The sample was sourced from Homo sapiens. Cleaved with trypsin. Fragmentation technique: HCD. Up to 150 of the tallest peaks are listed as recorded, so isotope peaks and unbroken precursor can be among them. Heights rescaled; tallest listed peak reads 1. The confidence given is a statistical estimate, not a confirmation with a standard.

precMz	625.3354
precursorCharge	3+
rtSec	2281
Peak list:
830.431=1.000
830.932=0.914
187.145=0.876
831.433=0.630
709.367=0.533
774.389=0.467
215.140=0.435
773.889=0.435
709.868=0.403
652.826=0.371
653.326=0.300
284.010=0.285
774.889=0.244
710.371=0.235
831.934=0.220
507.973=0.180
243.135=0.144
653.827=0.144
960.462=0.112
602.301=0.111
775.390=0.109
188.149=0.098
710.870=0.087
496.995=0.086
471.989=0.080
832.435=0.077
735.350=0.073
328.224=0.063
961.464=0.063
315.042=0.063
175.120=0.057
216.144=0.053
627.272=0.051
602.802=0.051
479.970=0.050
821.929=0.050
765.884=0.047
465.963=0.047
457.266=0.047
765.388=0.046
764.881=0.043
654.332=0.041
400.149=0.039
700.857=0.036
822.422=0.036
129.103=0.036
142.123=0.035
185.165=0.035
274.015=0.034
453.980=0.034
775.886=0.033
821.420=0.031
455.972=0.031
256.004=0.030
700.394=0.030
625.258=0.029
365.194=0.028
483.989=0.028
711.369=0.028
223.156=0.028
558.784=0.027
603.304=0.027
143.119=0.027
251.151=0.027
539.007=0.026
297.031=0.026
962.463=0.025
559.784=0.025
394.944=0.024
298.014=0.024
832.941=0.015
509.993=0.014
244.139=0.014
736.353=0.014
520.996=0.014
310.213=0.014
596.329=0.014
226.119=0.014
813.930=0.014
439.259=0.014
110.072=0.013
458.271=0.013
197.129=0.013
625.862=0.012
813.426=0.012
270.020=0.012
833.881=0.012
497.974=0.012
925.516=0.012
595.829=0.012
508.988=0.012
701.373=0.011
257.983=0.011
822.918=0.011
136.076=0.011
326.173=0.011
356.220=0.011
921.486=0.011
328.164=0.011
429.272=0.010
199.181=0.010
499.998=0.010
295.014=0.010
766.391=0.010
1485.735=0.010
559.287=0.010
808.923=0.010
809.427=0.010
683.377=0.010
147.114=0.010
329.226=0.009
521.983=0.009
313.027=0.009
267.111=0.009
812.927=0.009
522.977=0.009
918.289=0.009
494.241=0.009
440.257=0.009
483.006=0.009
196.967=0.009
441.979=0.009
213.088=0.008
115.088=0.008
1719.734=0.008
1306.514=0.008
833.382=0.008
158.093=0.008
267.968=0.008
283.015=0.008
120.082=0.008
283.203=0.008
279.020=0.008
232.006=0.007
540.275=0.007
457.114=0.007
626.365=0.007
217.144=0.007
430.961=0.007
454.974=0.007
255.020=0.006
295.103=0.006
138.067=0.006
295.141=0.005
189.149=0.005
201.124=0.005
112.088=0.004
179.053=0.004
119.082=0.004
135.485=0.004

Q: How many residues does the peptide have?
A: Peptide length = 17 residues.

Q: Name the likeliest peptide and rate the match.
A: {"TILEITSRPQPSSSAMR": 0.99}

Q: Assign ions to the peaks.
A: [(112.088, "immonium R-NH3"), (158.093, "y_1-NH3"), (175.120, "y_1"), (187.145, "a_2"), (188.149, "a_2+i"), (197.129, "b_2-H2O"), (215.140, "b_2"), (216.144, "b_2+i"), (226.119, "int. PQ"), (243.135, "int. LE"), (244.139, "int. SR"), (310.213, "b_3-H2O"), (328.224, "b_3"), (329.226, "b_3+i"), (356.220, "int. ILE"), (429.272, "a_4"), (439.259, "b_4-H2O"), (457.266, "b_4"), (458.271, "int. ITSR"), (558.784, "y_10(2+)"), (559.287, "y_10(2+)+i"), (602.301, "y_11(2+)"), (602.802, "y_11(2+)+i"), (603.304, "y_11(2+)+2i"), (652.826, "y_12(2+)"), (653.326, "y_12(2+)+i"), (653.827, "y_12(2+)+2i"), (654.332, "y_12(2+)+3i"), (700.857, "y_13-NH3(2+)"), (709.367, "y_13(2+)"), (709.868, "y_13(2+)+i"), (710.371, "y_13(2+)+2i"), (710.870, "y_13(2+)+3i"), (735.350, "y_7"), (736.353, "y_7+i"), (764.881, "y_14-H2O(2+)"), (765.388, "y_14-H2O(2+)+i"), (765.884, "y_14-H2O(2+)+2i"), (766.391, "y_14-H2O(2+)+3i"), (773.889, "y_14(2+)"), (774.389, "y_14(2+)+i"), (774.889, "y_14(2+)+2i"), (775.390, "y_14(2+)+3i"), (821.420, "y_15-H2O(2+)"), (821.929, "y_15-H2O(2+)+i"), (830.431, "y_15(2+)"), (830.932, "y_15(2+)+i"), (831.433, "y_15(2+)+2i"), (831.934, "y_15(2+)+3i"), (960.462, "y_9"), (961.464, "y_9+i"), (962.463, "y_9+2i")]

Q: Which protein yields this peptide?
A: Dedicator of cytokinesis protein 4 (DOCK4, Q8N1I0), residues 889 to 905.

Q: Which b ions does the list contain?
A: b2, b3 and b4.